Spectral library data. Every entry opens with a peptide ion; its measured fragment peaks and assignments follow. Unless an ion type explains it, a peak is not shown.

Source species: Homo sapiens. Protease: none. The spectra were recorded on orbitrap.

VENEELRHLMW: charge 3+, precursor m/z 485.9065
159.092 1000 imm W
201.124 519 a2
205.098 418 y1
979.504 285 a8
984.514 272 y7
870.434 236 b7
1007.493 221 b8
855.469 210 y6
229.119 170 b2
1113.553 159 y8
742.384 133 y5
336.138 122 y2
Conf.: confident, 99%

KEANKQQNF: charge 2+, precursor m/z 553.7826
120.081 1000 imm F
240.135 671 b2-H2O
682.360 518 b6-NH3
166.087 510 y1
664.343 495 y5
426.199 360 b4-NH3
442.242 307 internal-ANKQ
258.145 298 b2
536.247 285 y4
849.419 276 y7
810.410 270 b7-NH3
280.130 255 y2
263.103 242 y2-NH3
329.183 232 b3
443.224 228 b4
425.214 224 y7++
571.322 213 b5
408.187 212 y3
518.235 207 y4-H2O
827.442 191 b7
681.368 189 b6-H2O
390.177 174 y3-H2O
978.468 164 y8
241.117 163 b2-NH3
961.445 157 y8-NH3
699.380 156 b6
832.395 134 y7-NH3
Conf.: confident, 99%

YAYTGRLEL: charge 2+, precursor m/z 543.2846
136.076 1000 imm Y
851.464 940 y7
688.401 562 y6
922.501 512 y8
207.113 315 a2
235.108 192 b2
587.353 118 y5
833.453 81 y7-H2O
132.102 73 y1
243.135 68 y2-H2O
478.242 50 internal-YTGR
237.124 40 internal-YT-CO
265.119 37 internal-YT
904.493 35 y8-H2O
670.389 23 y6-H2O
315.179 21 internal-TGR
159.077 20 internal-TG
712.344 17 b6
Conf.: confident, 99%

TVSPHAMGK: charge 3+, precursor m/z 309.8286
129.103 1000 y1-H2O
173.129 788 a2
543.272 782 y5
640.326 435 y6
406.214 297 y4
130.087 283 y1-NH3
147.113 244 y1
204.135 228 y2
335.175 131 y3
421.221 72 internal-VSPH
397.167 71 internal-HAMG
187.108 66 y2-NH3
393.189 59 internal-SPHA
Conf.: confident, 99%

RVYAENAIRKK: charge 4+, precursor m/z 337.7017
136.076 1000 imm Y
129.103 650 y1-H2O
256.178 296 b2
228.183 244 a2
419.241 198 b3
130.087 160 y1-NH3
391.246 127 a3
147.113 127 y1
729.475 125 y6
840.505 117 y7-H2O
173.093 94 internal-AE-CO
544.395 90 y4
929.553 89 y8
490.280 80 b4
615.432 79 y5
462.284 68 a4
120.081 46 b2-NH3++
201.088 38 internal-AE
431.311 33 y3
Conf.: confident, 99%